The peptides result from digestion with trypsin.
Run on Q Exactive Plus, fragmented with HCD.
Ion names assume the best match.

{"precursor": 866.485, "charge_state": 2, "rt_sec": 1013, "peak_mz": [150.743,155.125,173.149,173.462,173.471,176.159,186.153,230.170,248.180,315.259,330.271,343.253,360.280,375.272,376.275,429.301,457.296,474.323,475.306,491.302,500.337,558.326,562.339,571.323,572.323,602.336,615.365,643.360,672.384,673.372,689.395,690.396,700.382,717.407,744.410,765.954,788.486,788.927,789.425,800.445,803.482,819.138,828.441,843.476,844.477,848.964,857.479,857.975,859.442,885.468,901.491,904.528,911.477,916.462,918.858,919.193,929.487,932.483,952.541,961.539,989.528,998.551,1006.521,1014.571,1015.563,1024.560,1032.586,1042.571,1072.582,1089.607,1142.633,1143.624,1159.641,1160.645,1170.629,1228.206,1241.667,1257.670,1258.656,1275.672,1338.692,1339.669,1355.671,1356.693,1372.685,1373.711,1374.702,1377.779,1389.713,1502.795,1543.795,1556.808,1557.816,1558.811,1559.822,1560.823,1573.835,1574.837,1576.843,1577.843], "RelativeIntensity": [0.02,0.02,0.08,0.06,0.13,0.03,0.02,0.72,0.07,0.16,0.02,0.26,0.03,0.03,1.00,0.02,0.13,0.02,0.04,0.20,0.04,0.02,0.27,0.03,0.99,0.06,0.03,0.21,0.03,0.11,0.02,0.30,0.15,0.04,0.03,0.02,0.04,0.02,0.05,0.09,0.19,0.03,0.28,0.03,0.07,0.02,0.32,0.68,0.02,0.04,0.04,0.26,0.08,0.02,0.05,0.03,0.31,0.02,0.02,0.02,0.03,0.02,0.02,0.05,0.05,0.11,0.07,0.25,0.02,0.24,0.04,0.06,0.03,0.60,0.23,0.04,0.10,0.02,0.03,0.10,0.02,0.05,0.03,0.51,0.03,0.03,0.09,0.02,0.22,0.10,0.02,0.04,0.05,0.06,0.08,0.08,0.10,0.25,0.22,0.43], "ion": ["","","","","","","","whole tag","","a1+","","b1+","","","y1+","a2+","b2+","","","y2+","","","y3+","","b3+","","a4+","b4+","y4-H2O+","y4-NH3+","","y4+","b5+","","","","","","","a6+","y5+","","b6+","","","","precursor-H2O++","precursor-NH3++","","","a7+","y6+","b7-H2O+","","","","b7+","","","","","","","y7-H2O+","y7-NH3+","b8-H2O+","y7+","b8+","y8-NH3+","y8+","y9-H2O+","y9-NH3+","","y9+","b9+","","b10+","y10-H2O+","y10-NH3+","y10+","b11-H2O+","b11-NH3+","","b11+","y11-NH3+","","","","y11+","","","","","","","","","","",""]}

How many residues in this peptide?
Its length is 12 residues.

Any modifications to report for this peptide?
Reportable modification: yes; a TMT 6/10/11-plex tag on the N-terminus and a TMT 6/10/11-plex tag on K12.

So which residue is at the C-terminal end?
K (lysine).

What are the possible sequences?
  [TMT6plex]-LNDAGQTIQADK[TMT6plex] - 0.99

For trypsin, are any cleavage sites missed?
No, none.